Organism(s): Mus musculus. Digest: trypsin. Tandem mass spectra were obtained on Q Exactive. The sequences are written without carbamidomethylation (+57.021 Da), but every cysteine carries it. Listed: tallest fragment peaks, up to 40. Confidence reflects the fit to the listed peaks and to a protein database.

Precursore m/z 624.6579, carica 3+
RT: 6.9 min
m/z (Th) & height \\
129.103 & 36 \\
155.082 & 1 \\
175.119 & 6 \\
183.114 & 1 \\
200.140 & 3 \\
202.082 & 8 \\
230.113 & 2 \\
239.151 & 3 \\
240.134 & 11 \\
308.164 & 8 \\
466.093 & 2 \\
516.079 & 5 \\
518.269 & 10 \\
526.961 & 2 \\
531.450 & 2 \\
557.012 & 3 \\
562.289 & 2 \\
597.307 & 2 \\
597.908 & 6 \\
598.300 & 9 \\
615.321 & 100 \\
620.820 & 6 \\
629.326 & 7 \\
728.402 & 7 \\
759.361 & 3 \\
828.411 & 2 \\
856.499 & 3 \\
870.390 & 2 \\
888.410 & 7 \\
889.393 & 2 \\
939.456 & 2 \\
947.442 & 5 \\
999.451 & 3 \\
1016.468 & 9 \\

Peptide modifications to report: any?
No modification to report.

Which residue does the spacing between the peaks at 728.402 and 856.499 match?
Observed 128.097, residue mass 128.095, matched to lysine (K).

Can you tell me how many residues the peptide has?
Number of residues: 18.

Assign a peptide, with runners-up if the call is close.
1. KATEGQGSEQKIPGATNR	confident

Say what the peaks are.
615.321: b(6), 518.269: y(5), 598.300: y(6)-NH3, 1016.468: b(10), 308.164: b(6)^2, 728.402: y(7), 629.326: b(12)^2, 888.410: b(9), 175.119: y(1), 620.820: b(12)-NH3^2, 856.499: y(8), 200.140: b(2), 999.451: b(10)-NH3, 759.361: b(8), 870.390: b(9)-H2O, 597.307: b(6)-H2O, 828.411: y(16)-NH3^2, 230.113: int. GAT, 183.114: b(2)-NH3, 155.082: int. PG